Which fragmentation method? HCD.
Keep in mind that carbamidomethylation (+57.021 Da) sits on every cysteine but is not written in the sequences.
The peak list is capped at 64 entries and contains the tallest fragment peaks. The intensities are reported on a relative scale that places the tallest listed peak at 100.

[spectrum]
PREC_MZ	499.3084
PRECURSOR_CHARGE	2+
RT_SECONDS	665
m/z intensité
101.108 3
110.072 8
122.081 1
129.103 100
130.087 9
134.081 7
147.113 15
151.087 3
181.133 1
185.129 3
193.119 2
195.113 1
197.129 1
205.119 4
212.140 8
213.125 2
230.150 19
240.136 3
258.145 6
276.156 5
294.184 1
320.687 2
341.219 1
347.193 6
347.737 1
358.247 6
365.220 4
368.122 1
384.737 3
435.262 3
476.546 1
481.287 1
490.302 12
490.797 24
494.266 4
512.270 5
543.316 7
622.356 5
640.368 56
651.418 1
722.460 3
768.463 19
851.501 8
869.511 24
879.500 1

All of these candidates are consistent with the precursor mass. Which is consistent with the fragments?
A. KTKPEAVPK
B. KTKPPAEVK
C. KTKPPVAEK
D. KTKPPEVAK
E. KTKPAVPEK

Answer: C

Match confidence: 99%
Fragment matches: 129.10 is y1-H2O, 640.37 is y6, 869.51 is y8, 490.80 is p-NH3++, 768.46 is y7, 230.15 is b2, 147.11 is y1, 490.30 is p-H2O++, 130.09 is y1-NH3, 851.50 is b8, 212.14 is b2-H2O, 543.32 is y5, 347.19 is y3, 358.25 is b3, 258.15 is y2-H2O, 622.36 is y6-H2O, 276.16 is y2, 365.22 is internal-PPVA, 494.27 is internal-PPVAE, 384.74 is y7++, 101.11 is a1, 722.46 is b7, 435.26 is y8++, 213.13 is b2-NH3, 320.69 is y6++, 651.42 is b6, 294.18 is internal-PPV, 195.11 is internal-PP, 341.22 is b3-NH3, 197.13 is internal-PV